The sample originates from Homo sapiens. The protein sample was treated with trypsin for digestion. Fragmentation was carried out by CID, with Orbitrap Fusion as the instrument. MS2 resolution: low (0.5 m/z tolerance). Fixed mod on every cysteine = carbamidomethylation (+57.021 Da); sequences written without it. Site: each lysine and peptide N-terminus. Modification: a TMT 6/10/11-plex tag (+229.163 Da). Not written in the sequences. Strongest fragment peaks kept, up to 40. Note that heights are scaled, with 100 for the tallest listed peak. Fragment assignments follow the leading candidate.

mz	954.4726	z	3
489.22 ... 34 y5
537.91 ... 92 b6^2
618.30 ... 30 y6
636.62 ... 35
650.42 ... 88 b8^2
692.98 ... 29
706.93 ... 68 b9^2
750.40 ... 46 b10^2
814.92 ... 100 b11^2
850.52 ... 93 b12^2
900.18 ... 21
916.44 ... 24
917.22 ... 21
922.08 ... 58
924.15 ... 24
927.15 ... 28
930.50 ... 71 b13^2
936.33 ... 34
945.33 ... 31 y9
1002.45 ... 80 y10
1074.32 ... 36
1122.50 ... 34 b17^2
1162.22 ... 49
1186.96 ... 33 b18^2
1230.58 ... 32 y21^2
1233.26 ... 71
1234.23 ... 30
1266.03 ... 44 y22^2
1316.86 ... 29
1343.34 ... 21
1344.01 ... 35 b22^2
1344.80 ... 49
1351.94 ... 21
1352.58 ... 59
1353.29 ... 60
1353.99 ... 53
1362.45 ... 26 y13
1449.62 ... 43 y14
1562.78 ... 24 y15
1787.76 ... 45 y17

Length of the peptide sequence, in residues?
Number of residues: 23.

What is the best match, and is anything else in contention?
  TAGEKEPQLSEACGPTEEGAGER | very strong

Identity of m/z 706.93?
Peak m/z 706.93 -> b9^2: the first 9 residues (TAGEKEPQL), charge 2+.

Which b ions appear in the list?
b6, b8, b9, b10, b11, b12, b13, b17, b18 and b22.

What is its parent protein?
Rho guanine nucleotide exchange factor 40 (ARHGEF40, Q8TER5), residues 450 to 472.

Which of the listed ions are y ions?
y5, y6, y9, y10, y13, y14, y15, y17, y21 and y22.